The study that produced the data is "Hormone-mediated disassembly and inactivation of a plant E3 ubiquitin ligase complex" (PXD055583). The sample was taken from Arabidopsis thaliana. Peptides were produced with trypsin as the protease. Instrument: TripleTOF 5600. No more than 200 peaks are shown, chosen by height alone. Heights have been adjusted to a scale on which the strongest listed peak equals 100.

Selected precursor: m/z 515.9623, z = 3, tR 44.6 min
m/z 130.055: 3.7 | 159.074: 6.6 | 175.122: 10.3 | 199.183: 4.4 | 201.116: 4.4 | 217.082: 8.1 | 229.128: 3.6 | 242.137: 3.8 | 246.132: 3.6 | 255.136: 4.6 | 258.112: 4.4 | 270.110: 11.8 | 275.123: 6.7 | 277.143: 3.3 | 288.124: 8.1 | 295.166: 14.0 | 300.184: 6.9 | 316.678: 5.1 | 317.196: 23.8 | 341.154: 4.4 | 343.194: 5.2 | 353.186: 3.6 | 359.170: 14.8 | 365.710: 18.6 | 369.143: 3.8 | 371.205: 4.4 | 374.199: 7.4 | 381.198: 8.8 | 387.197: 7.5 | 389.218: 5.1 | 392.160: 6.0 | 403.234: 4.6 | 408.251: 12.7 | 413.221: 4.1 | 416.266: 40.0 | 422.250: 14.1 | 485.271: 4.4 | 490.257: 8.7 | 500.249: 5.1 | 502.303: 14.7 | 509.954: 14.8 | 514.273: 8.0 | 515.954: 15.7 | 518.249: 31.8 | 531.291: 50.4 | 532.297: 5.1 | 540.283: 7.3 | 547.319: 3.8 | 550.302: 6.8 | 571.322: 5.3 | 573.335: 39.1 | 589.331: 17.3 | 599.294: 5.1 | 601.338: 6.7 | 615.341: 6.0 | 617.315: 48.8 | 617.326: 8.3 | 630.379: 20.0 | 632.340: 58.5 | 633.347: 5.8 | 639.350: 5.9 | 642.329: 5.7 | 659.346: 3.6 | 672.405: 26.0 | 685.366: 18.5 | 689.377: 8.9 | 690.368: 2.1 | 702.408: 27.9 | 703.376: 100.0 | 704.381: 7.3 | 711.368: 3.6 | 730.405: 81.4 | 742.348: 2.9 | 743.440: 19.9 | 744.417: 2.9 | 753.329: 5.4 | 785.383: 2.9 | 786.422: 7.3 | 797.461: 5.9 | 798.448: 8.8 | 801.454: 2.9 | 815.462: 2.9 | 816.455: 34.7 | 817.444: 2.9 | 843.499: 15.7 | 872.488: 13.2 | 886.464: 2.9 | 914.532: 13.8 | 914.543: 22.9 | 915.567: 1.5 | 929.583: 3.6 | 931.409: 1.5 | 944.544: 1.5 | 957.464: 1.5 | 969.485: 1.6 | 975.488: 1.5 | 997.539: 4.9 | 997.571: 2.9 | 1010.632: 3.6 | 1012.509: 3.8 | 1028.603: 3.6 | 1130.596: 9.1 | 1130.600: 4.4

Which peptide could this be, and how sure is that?
SGVHHVLIATDVAAR (near certain)

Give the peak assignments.
* 175.12 = y1
* 217.08 = int. TD
* 229.13 = y2-NH3
* 316.68 = y6++
* 317.20 = y3
* 343.19 = y7-H2O++
* 365.71 = b7++
* 374.20 = int. VHH
* 381.20 = b4
* 416.27 = y4
* 422.25 = b8++
* 490.26 = a5
* 500.25 = b5-H2O
* 509.95 = precursor-H2O+++
* 514.27 = y5-NH3
* 518.25 = b5
* 531.29 = y5
* 532.30 = y5 iso1
* 599.29 = b6-H2O
* 615.34 = b12++
* 617.32 = b6
* 632.34 = y6
* 633.35 = y6 iso1
* 685.37 = y7-H2O
* 702.41 = a7
* 703.38 = y7
* 704.38 = y7 iso1
* 730.41 = b7
* 798.45 = y8-H2O
* 816.46 = y8
* 843.50 = b8
* 914.53 = b9
* 997.57 = b10-H2O
* 1028.60 = y10
* 1130.60 = b11

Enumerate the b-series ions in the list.
b4, b5, b6, b7, b8, b9, b11 and b12.

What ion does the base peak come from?
m/z 703.376 corresponds to y7, i.e. the last 7 residues (ATDVAAR), charge 1+.